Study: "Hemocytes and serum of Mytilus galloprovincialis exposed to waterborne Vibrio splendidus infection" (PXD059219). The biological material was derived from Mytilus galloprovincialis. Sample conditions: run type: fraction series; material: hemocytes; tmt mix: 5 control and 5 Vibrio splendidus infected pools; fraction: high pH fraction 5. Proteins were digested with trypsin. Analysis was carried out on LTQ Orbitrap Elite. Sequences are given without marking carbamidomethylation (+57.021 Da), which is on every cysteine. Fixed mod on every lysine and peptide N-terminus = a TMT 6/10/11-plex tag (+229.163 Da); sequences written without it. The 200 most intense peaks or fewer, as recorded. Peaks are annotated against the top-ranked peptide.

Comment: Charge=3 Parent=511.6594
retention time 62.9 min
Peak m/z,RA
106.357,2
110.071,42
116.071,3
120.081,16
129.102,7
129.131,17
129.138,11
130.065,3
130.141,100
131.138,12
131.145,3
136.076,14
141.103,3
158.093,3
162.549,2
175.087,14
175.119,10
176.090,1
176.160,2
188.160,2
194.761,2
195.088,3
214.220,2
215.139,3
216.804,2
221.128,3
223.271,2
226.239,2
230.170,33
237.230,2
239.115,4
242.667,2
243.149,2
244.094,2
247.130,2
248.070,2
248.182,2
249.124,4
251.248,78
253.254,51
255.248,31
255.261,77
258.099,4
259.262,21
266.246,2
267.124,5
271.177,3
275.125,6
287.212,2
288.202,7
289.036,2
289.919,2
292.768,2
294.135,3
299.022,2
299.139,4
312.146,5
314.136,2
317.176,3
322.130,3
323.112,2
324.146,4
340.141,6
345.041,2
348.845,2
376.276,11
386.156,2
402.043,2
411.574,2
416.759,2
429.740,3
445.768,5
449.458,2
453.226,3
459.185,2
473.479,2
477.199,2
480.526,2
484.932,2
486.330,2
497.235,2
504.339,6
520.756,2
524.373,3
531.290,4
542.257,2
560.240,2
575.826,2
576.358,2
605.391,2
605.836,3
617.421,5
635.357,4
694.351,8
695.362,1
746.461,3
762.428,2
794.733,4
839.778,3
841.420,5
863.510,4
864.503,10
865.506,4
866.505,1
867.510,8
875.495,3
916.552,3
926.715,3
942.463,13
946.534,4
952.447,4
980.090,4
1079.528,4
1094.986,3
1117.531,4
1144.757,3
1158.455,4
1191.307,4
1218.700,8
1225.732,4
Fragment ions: 376.276 y1 +K, 504.339 y2 +Q, 617.421 y3 +L, 746.461 y4 +E, 875.495 y5 +E, 946.534 y6 +A, 916.552 b4, 429.740 y5-NH3^2, 230.170 whole tag, 129.131 reporter ion, 129.138 reporter ion, 130.141 reporter ion, 131.138 reporter ion, 131.145 reporter ion
Best hit: KAEELQK, fairly confident, 90%
Mods: only the fixed ones | Precursor mass error: +1.4 ppm | Matched intensity: 24% | Bond coverage: 6 of 6 | Source protein: ubiquitinyl hydrolase 1 (MGAL_10B033904, A0A8B6DDL3) | Protein positions: 384-390 | Taxon: Mytilus galloprovincialis